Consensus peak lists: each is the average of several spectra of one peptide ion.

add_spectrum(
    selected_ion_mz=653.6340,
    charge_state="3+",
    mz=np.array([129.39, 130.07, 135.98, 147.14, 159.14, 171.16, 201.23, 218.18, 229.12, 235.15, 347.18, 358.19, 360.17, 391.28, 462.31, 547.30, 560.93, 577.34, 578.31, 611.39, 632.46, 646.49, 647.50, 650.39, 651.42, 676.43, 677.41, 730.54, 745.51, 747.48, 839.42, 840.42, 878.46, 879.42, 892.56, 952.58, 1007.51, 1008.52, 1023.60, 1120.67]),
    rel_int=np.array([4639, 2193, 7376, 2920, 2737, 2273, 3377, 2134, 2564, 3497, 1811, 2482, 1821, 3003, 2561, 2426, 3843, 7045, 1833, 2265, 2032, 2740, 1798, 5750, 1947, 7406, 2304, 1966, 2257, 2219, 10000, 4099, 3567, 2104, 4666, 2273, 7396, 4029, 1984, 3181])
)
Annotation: 839.42 -> y7, 676.43 -> y6, 1007.51 -> b8, 135.98 -> imm. Y, 577.34 -> y5, 650.39 -> b5, 840.42 -> y7 M+1, 1008.52 -> b8 M+1, 560.93 -> b9^2, 878.46 -> b7, 201.23 -> y2-NH3, 1120.67 -> b9, 147.14 -> y1, 646.49 -> y11-H2O^2, 462.31 -> y4, 677.41 -> y6 M+1, 952.58 -> y8, 747.48 -> b6, 218.18 -> y2, 879.42 -> b7 M+1, 632.46 -> b5-H2O, 651.42 -> b5 M+1, 578.31 -> y5 M+1, 347.18 -> y3
Shortlist: {"KFMQDPMEIYVDDEAK": 0.99}
Modified residues: none
Molecular formula: C86H131N19O29S2
Calculated mass: 1957.8802 Da
Explained intensity: 69%
Backbone bonds with an ion: 11 of 15

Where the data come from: The origin of the sample is Zea mays. The spectra were recorded with HCD fragmentation. Low-resolution MS/MS; allow 0.5 m/z on fragment masses.